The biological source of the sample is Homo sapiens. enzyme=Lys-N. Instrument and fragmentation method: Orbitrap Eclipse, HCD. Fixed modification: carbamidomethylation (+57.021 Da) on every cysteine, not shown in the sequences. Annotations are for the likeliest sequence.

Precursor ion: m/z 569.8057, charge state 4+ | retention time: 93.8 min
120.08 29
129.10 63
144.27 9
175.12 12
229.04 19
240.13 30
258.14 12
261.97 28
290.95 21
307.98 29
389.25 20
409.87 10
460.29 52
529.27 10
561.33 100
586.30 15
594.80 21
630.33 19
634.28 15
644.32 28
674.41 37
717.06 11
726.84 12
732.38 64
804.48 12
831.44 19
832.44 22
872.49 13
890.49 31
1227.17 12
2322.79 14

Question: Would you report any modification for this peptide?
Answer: Negative.

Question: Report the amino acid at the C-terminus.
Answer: Arginine, written R.

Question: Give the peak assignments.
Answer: 175.12 is y1, 240.13 is b2-H2O, 258.14 is b2, 389.25 is y3, 460.29 is y4, 529.27 is b9(2+), 561.33 is y5, 586.30 is int. PSIKC, 594.80 is b10(2+), 644.32 is b11(2+), 674.41 is y6, 890.49 is y8

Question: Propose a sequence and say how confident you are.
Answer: KEPSIKCVDMVVSELTATIR
Conf.: near certain

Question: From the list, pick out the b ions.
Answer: b2, b9, b10 and b11.

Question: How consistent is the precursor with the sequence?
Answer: theoretical_mz=569.8052; error=+0.9 ppm.

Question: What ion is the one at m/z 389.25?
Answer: Assignment for m/z 389.25: y3, i.e. the last 3 residues (TIR), charge 1+.